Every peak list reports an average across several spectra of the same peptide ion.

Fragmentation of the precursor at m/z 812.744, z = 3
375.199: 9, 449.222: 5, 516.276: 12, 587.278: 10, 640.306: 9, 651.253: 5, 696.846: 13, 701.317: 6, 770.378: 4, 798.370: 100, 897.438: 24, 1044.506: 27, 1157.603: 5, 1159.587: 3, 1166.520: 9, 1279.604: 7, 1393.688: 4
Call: VATMLTETFGDLLFVPNPDPMK
Confidence: fairly confident, 90%
Other candidates: none
Modifications: none | Molecular formula: C111H174N24O33S2 | Theoretical neutral mass: 2435.2117 Da | Matched intensity: 83% | Stretches of unproven order: V1-L5, T6-D11, P18-D19, P20-K22
Ion assignments:
375.199,y3
449.222,y8 2+
516.276,b5
587.278,y5
701.317,y6
798.370,y7
897.438,y8
1044.506,y9
1166.520,b11
1279.604,b12

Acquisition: Organism(s): Zea mays. Peptides were fragmented with CID.